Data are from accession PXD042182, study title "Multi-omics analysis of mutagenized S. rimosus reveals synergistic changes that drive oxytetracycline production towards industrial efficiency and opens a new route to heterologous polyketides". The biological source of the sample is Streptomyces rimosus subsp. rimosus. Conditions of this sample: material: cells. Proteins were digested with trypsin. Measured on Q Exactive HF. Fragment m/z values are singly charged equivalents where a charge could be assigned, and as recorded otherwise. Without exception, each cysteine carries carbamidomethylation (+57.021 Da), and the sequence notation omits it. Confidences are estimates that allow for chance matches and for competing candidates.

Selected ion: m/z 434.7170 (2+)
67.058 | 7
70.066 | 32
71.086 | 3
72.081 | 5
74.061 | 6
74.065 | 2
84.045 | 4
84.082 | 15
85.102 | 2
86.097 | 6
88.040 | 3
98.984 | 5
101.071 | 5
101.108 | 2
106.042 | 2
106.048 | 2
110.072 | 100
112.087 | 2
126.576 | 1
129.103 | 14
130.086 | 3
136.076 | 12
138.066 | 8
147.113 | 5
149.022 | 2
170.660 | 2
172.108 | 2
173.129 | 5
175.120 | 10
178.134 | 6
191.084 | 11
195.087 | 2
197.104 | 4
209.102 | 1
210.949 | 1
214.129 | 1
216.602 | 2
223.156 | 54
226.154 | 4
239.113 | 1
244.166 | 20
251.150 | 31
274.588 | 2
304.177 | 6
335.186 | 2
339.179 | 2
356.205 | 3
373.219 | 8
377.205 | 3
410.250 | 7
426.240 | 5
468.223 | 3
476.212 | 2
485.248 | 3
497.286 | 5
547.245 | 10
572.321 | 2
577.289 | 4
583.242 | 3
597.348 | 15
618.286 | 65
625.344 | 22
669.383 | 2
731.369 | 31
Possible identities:
  HLAAGRED (prob. 98%)
PTMs: none
Molecular formula: C35H57N13O13
Precursor mass error: -0.5 ppm
Backbone bonds with an ion: 4 of 7
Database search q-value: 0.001
Source protein: Thiamine-binding protein domain-containing protein (SRIMR7_12380, A0ABY3YZ00)
Protein positions: 94-101
Residues whose order the peaks leave open: G5-D8
Fragment ions:
imm(E-H2O)	84.05
imm(L/I)	86.10
imm(D)	88.04
imm(H)	110.07
imm(R-NH3)	112.09
int(GR)	214.13
a2	223.16
b2	251.15
b3-H2O	304.18
int(AAGR)	356.21
y4	476.21
y5	547.25
y6	618.29
y7	731.37